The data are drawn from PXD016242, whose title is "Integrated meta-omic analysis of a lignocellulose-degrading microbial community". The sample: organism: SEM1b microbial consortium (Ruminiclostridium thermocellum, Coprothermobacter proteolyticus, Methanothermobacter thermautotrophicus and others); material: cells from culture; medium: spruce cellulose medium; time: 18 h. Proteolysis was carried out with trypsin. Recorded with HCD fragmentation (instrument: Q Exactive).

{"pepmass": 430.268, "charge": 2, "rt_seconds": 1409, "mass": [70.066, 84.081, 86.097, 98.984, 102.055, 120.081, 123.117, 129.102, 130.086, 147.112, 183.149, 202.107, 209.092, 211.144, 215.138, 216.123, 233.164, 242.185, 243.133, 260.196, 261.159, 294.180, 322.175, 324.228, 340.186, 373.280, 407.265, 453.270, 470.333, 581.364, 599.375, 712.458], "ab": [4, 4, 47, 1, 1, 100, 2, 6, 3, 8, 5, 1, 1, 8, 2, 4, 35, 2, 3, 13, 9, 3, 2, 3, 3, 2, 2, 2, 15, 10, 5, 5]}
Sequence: FLEPILK
Probability: 99%
Other possibilities: none
Molecular formula: C43H70N8O10; Intensity explained: 95%; Cleavages seen: 6 of 6; Precursor neutral mass: 858.521 Da; Stretches of unproven order: none
Annotation: 120.081: immonium F, 86.097: immonium L/I, 233.164: a(2), 470.333: y(4), 260.196: y(2), 581.364: y(5)-18, 261.159: b(2), 211.144: internal-PI, 147.112: y(1), 129.102: y(1)-18, 599.375: y(5), 183.149: internal-PI-28, 712.458: y(6), 70.066: immonium P, 84.081: immonium K-17, 324.228: internal-PIL, 130.086: y(1)-17, 340.186: internal-LEP, 243.133: internal-LE, 453.270: internal-LEPI, 242.185: y(2)-18, 215.138: internal-LE-28, 322.175: internal-LEP-18, 373.280: y(3), 102.055: immonium E